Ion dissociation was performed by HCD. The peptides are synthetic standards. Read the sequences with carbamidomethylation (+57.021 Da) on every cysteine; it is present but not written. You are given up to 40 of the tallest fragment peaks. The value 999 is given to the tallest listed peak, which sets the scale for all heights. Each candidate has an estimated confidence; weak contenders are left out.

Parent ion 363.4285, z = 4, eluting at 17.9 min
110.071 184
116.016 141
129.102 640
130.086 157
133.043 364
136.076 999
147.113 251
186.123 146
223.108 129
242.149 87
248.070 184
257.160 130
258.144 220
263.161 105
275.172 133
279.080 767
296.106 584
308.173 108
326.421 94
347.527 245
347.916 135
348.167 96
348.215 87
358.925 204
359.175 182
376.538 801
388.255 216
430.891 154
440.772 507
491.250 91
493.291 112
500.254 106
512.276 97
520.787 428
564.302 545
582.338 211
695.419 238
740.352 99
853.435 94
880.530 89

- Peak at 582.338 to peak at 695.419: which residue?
  The peaks are 113.081 apart, matching leucine or isoleucine (L/I) with residue mass 113.084.

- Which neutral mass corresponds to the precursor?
  Computed: 1449.685 Da. Method: (m/z − 1.00728) × 4.

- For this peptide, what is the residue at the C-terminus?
  Lysine (K)

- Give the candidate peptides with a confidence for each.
  1. CYSCGKLGHIQK [almost certain]

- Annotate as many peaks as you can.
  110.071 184 immonium H
116.016 141 n/a
129.102 640 y1-H2O
130.086 157 y1-NH3
133.043 364 a1
136.076 999 immonium Y
147.113 251 y1
186.123 146 int. GK
223.108 129 n/a
242.149 87 int. IQ
248.070 184 int. SC
257.160 130 y2-H2O
258.144 220 y2-NH3
263.161 105 y4^2
275.172 133 y2
279.080 767 n/a
296.106 584 a2
308.173 108 int. LGH
326.421 94 n/a
347.527 245 y9^3
347.916 135 n/a
348.167 96 n/a
348.215 87 y6^2
358.925 204 prec-H2O^4
359.175 182 prec-NH3^4
376.538 801 y10^3
388.255 216 y3
430.891 154 y11^3
440.772 507 y8^2
491.250 91 n/a
493.291 112 n/a
500.254 106 n/a
512.276 97 y9-NH3^2
520.787 428 y9^2
564.302 545 y10^2
582.338 211 y5
695.419 238 y6
740.352 99 n/a
853.435 94 n/a
880.530 89 y8

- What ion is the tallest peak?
  For m/z 136.076, the assignment is immonium Y: the immonium ion of tyrosine.

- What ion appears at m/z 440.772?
  At m/z 440.772: y8^2, corresponding to the last 8 residues (GKLGHIQK), charge 2+.